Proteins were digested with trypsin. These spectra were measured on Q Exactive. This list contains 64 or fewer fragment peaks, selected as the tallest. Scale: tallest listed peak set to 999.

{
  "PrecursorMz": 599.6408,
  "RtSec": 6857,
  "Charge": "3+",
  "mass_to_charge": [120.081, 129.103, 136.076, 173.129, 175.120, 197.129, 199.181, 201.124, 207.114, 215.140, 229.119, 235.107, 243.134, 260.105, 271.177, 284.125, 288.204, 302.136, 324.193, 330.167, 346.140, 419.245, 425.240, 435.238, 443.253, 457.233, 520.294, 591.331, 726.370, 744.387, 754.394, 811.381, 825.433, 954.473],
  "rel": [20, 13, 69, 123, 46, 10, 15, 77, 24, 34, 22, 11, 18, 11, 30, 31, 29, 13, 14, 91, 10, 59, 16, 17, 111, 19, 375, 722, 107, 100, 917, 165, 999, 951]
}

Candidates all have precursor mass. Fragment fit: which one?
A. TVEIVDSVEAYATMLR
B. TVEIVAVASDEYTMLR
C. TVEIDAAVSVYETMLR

A. Compare the matched b and y ions: 12 for A, 7 for B and 7 for C.

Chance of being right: 99%
Peak assignments:
175.120: y1
288.204: y2
419.245: y3
520.294: y4
591.331: y5
754.394: y6
825.433: y7
954.473: y8
201.124: b2
330.167: b3
443.253: b4
744.387: b7
271.177: y2-NH3
425.240: b4-H2O
726.370: b7-H2O
173.129: a2
207.114: int AY-CO
215.140: int EI-CO
229.119: int VE
235.107: int AY
243.134: int EI
284.125: int VDS-H2O
302.136: int VDS
457.233: int EIVD
136.076: imm Y